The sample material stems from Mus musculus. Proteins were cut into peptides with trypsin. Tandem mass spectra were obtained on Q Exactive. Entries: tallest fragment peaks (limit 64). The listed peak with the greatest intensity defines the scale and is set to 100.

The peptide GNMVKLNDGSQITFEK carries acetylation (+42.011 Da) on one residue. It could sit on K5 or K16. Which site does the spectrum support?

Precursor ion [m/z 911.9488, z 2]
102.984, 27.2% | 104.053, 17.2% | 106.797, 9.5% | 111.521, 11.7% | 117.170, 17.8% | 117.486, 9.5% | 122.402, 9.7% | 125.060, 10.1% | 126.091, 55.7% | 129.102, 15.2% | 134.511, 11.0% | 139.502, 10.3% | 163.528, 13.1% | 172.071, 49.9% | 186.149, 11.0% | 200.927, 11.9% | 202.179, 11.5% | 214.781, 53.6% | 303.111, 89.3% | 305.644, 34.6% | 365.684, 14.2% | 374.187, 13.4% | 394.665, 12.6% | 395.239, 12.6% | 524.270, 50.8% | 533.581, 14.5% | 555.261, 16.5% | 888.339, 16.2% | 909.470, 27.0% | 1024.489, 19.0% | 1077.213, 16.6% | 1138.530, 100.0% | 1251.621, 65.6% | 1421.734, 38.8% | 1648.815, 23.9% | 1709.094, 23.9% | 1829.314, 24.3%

K5 is the site: GNMVK[Acetyl]LNDGSQITFEK. What is seen for y4 at 524.270, y10 at 1138.530 and y11 at 1251.621 fits K5 and does not fit K16.

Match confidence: very high
Fragment matches: [(104.053, "imm(M)"), (126.091, "imm(K(ac)-17)"), (129.102, "y1-18"), (172.071, "b2"), (303.111, "b3"), (524.270, "y4"), (555.261, "b5-17"), (909.470, "y8"), (1024.489, "y9"), (1138.530, "y10"), (1251.621, "y11"), (1421.734, "y12")]